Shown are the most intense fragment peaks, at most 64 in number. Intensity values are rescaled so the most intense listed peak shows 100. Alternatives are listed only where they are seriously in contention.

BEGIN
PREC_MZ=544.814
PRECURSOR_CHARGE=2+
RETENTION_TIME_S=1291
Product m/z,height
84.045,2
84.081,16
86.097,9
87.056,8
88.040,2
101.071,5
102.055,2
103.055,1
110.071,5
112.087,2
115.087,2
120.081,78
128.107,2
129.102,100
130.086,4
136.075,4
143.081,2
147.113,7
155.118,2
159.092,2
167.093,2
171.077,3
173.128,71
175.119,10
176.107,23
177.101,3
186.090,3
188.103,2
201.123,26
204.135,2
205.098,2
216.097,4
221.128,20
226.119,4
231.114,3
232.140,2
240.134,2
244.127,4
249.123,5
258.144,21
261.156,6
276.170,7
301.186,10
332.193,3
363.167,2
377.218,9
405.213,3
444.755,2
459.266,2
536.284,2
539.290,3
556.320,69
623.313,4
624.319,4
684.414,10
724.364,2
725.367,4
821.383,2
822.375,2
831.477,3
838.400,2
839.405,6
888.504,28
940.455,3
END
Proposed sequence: TVGFKPAGGVR (99%)
Formula: C49H81N15O13; Calculated mass: 1087.6138 Da; Backbone bonds with an ion: 6 of 10; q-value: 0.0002; From protein: Deoxyribose-phosphate aldolase (deoC, Q8XB36); Residues: 197-207; Protein's organism: Escherichia coli; Observed mass: 1087.613 Da; Stretches of unproven order: T1-V2, A7-V10
Peak assignments: immonium F at 120.081, a_2 at 173.128, y_6 at 556.320, y_9 at 888.504, b_2 at 201.123, b_3 at 258.144, immonium K-NH3 at 84.081, y_7 at 684.414, y_1 at 175.119, a_4 at 377.218, internal FK at 276.170, internal PAG at 226.119, y_6-NH3 at 539.290, y_8 at 831.477, b_4 at 405.213, internal GF-CO at 177.101, internal GF at 205.098, y_5 at 459.266, y_9++ at 444.755, immonium R-NH3 at 112.087, b_3-H2O at 240.134
Further peaks fit a co-eluting peptide: FTNTSGFANK (2+, m/z 543.76): y_1 at 147.113, b_2 at 249.123, y_2 at 261.156, y_3 at 332.193, b_3 at 363.167, y_5 at 536.284, y_6 at 623.313, y_7 at 724.364, y_8 at 838.400

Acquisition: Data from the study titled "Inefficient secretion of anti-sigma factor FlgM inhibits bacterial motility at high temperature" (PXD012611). The sample analysed here came from Escherichia coli. Sample conditions: run type: fraction series; material: cells; pool: peptides of all growth temperatures (37°C and 42°C); extract: high pH reversed-phase peptide fraction. The protease used was trypsin. Instrument used: Q Exactive.